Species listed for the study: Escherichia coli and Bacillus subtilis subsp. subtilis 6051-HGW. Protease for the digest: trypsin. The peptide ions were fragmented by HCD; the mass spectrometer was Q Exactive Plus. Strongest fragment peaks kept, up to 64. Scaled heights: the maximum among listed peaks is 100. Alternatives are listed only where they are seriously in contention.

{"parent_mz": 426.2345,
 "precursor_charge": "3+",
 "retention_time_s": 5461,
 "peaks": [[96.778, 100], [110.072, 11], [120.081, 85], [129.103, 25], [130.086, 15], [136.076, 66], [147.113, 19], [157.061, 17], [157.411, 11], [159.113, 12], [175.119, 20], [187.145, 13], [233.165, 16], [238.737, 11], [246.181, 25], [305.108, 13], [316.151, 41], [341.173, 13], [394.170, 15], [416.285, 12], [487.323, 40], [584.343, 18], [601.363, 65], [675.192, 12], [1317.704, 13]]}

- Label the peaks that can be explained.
  y1 +K at 147.113; y2 +V at 246.181; y4 +GI at 416.285; y5 +A at 487.323; y6 +N at 601.363; b3 +SDL at 316.151; y1-H2O at 129.103; y1-NH3 at 130.086; y6-NH3 at 584.343; immonium F at 120.081

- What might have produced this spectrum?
  SDLFNVNAGIVK
Assignment confidence: 99%

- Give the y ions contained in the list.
  y1, y2, y4, y5 and y6.